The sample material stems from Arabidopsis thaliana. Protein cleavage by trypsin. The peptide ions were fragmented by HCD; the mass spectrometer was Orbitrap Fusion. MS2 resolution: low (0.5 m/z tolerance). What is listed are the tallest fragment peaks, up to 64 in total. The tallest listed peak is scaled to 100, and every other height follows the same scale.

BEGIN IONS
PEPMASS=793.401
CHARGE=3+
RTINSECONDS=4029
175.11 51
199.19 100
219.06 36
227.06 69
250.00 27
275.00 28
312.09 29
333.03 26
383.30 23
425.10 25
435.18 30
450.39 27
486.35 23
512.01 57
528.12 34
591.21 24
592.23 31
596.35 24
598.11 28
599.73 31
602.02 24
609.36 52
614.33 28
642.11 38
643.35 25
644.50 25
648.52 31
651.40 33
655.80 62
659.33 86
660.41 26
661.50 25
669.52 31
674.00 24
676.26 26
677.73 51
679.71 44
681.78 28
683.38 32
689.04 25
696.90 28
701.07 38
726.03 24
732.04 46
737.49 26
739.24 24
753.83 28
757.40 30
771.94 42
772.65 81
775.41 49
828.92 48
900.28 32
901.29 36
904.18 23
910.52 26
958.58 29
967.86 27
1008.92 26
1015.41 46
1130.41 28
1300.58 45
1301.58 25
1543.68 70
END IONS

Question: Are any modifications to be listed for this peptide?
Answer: Yes, the peptide is modified: oxidation on M4.

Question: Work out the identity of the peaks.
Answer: 175.11 = y1 | 312.09 = y2 | 383.30 = y3 | 512.01 = y4 | 659.33 = y5 | 900.28 = y7 | 1015.41 = y8 | 1130.41 = y9 | 1300.58 = y11 | 1543.68 = y13 | 772.65 = y13^2 | 828.92 = y14^2 | 910.52 = y15^2 | 967.86 = y16^2 | 227.06 = b2 | 958.58 = y16-H2O^2 | 199.19 = a2 | 660.41 = y5 iso1 | 1301.58 = y11 iso1

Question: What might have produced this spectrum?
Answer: LLAM(+15.99)NYINEGLDDKLFEAHR
Estimated probability: 0.99

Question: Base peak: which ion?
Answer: m/z 199.19 is labelled a2, which refers to the first 2 residues (LL), charge 1+, minus CO.

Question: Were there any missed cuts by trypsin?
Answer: 1 missed, following K14.

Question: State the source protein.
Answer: Probable UDP-N-acetylglucosamine--peptide N-acetylglucosaminyltransferase SPINDLY (SPY, Q96301), residues 438 to 457; number of other genes with the same peptide: 3.

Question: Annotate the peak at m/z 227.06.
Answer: The peak at m/z 227.06 is the ion b2, which here means the first 2 residues (LL), charge 1+.